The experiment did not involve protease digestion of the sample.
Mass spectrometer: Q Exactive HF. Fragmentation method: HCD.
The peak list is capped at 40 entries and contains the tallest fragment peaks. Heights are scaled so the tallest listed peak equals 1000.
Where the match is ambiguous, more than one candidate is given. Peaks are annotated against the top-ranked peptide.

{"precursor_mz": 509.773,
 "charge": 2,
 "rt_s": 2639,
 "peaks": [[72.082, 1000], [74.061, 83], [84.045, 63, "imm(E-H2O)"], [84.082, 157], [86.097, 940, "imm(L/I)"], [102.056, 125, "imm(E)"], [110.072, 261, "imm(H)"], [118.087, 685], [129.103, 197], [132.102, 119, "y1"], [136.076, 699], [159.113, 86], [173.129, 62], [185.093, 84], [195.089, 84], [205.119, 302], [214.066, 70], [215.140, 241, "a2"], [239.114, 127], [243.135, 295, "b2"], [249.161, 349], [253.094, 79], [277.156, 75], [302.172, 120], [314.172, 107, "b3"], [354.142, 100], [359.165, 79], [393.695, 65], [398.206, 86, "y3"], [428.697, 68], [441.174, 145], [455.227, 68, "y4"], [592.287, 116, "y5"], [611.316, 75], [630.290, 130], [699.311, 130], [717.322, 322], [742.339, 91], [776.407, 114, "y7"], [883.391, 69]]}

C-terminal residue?
Leucine or isoleucine, written L/I.

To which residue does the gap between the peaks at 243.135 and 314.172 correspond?
Here the gap is 71.037, a match for alanine (A) with its residue mass of 71.037.

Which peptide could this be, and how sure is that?
IEALHGHEL
Match probability: 0.99
Other contenders: none in contention
Likely interfering peptide: YLTHDSPSV (2+), giving y1 118.09, y2 205.12, b2 277.16, y3 302.17, b5 630.29, b6 717.32, y7 742.34